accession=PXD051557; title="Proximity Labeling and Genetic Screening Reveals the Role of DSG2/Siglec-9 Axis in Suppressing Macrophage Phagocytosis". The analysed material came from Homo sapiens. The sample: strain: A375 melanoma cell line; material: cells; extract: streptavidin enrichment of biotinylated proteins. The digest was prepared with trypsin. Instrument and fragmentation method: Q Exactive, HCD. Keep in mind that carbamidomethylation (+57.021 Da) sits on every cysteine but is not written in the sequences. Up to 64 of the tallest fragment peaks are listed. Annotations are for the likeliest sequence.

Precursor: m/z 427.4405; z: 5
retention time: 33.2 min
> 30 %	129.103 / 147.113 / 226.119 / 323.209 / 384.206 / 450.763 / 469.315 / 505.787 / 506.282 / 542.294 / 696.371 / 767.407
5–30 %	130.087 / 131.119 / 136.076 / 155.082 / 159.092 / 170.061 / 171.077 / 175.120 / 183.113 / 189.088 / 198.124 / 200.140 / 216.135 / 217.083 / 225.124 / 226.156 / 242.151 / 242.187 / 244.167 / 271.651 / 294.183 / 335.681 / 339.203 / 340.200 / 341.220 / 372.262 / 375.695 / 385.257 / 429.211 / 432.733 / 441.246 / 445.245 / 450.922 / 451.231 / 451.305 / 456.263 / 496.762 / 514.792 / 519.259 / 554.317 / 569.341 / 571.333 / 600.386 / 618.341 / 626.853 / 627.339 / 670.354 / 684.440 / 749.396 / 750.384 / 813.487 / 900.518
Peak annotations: 147.11 = y1 +K, 372.26 = y3 +PK, 469.32 = y4 +P, 684.44 = y6 +SK, 813.49 = y7 +E, 900.52 = y8 +S, 450.76 = y8^2+, 514.79 = y9^2+ +Q, 571.33 = y10^2+ +L, 456.26 = y12^3+ +PQ, 242.19 = b2 +LK, 542.29 = b5 +GQD, 271.65 = b5^2+, 696.37 = b7 +PG, 767.41 = b8 +A, 384.21 = b8^2+, 432.73 = b9^2+ +P, 496.76 = b10^2+ +Q, 129.10 = y1-H2O, 130.09 = y1-NH3, 451.31 = y4-H2O, 505.79 = y9-H2O^2+, 506.28 = y9-NH3^2+, 626.85 = y11-NH3^2+, 749.40 = b8-H2O, 750.38 = b8-NH3, 375.70 = b8-NH3^2+, 155.08 = int PG, 189.09 = int SE-CO, 198.12 = int PQ-CO, 216.14 = int SK, 217.08 = int SE, 226.12 = int PQ, 226.16 = int KP, 242.15 = int QL, 323.21 = int KPP, 339.20 = int PQL, 429.21 = int KGQD, 451.23 = int PGAPQ
Candidate: LKGQDPGAPQLQSESKPPKK [0.99]
Formula: C93H157N27O30
Theoretical neutral mass: 2132.1590 Da
Bonds covered: 13 of 19
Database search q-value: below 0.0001
Organism: Homo sapiens
Measured neutral mass: 2132.166 Da
Residues the ladder does not order: L1-K2, G3-D5, P6-G7, S15-K16, P18-K19